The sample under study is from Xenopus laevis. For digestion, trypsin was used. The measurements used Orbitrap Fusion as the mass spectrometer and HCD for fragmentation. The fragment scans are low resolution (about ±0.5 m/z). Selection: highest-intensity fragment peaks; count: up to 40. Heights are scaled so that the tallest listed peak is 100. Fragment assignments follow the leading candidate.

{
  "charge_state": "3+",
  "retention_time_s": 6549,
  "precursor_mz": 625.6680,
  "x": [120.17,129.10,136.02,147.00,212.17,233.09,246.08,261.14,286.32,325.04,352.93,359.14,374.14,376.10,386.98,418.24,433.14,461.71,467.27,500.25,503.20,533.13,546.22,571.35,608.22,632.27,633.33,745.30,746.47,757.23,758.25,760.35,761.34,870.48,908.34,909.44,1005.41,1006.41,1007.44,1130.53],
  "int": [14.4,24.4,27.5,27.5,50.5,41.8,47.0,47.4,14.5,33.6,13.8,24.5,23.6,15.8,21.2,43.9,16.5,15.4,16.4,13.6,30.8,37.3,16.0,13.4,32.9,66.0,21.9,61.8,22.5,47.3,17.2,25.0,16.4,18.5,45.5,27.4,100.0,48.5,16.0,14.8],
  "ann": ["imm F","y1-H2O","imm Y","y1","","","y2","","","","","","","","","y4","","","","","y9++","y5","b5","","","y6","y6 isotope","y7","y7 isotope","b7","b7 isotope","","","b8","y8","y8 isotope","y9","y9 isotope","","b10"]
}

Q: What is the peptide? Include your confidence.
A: LGLDFPNLPYLVDGDVK [very strong]